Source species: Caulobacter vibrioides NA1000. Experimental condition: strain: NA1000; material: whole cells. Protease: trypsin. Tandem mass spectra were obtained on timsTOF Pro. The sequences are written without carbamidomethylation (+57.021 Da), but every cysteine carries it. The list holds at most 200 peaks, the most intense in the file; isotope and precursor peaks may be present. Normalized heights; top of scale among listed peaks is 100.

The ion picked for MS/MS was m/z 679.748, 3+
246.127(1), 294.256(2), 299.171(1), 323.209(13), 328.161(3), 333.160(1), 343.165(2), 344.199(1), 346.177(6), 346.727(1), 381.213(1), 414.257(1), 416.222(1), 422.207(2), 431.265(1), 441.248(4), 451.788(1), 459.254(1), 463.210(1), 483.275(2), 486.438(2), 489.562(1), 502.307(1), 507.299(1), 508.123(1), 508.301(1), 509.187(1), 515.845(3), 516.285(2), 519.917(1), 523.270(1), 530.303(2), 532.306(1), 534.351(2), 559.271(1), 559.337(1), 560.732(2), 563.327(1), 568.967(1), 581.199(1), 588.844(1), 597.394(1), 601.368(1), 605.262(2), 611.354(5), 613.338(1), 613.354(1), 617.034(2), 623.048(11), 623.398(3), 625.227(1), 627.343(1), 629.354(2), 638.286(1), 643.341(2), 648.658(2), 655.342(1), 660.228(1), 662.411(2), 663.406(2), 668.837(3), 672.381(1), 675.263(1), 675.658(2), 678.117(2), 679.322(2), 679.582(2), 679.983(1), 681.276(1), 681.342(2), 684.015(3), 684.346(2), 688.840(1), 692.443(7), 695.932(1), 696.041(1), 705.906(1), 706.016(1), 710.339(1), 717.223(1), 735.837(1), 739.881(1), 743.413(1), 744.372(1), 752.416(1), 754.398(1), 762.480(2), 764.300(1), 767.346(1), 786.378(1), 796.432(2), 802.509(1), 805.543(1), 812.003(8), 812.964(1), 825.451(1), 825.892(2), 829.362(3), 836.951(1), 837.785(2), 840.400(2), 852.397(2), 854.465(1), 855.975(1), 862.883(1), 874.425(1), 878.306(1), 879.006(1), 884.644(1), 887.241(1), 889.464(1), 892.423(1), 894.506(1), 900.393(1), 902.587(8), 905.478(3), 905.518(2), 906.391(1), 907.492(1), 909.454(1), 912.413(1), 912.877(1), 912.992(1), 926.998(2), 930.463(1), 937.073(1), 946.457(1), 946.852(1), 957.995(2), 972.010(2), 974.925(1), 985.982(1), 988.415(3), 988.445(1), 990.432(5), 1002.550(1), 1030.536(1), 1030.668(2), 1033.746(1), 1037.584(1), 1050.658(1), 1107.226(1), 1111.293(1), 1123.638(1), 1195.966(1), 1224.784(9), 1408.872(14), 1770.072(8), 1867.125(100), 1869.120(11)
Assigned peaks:
y(6)	692.443
y(6)++	346.727
y(7)	805.543
y(8)	902.587
y(8)++	451.788
y(9)	1030.668
y(9)++	515.845
y(11)	1224.784
y(13)	1408.872
y(15)++	812.003
y(16)	1770.072
y(17)	1867.125
y(17)+++	623.048
b(5)	516.285
y(13)-H2O++	695.932
b(6)-H2O	611.354
internal-PPK	323.209
internal-PFT	346.177
internal-PLPPP	502.307
Sequence: VAPFTLPSPPKPLPPPLIR [99%]
Calculated monoisotopic mass: 2036.2187 Da | Share of listed intensity explained: 52% | Species: Caulobacter vibrioides | Precursor neutral mass: 2036.222 Da | Residues whose order the peaks leave open: V1-A2, P7-S8, P14-R19